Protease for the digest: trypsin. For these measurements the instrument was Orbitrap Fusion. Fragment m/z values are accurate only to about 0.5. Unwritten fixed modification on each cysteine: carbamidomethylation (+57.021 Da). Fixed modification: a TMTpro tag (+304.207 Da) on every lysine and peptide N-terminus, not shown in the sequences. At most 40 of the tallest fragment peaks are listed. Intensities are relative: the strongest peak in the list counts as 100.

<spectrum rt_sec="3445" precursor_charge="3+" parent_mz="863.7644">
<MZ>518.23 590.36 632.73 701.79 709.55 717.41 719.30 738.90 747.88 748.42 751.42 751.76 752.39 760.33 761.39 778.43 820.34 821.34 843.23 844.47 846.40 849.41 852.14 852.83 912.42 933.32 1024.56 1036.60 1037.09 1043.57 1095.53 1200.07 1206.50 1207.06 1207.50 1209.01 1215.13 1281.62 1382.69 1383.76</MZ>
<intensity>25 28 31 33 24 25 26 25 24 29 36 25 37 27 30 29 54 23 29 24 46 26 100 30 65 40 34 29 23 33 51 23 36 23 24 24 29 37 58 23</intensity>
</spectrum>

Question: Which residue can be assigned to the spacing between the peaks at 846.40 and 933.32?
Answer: The interval measures 86.92 and matches serine (S), residue mass 87.03.

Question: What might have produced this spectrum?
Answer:
1. QENAVSHHTGEFQTSNPVFR (99%)

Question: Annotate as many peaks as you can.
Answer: 1382.69 = y12 | 820.34 = y7 | 1095.53 = y9 | 846.40 = b5 | 933.32 = b6 | 1281.62 = y11 | 1036.60 = b16^2 | 760.33 = y13^2 | 719.30 = y6 | 738.90 = b11-H2O^2 | 518.23 = y4 | 747.88 = b11^2 | 1383.76 = y12 M+1

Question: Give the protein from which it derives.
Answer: Protein-glutamine gamma-glutamyltransferase 4 (TGM4, A0A5F8AHV0), residues 18 to 37 (shared; other genes: 1).

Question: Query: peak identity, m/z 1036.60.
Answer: Ion b16^2 is the peak at m/z 1036.60: the first 16 residues (QENAVSHHTGEFQTSN), charge 2+.

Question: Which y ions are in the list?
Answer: y4, y6, y7, y9, y11, y12 and y13.

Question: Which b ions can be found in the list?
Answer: b5, b6, b11 and b16.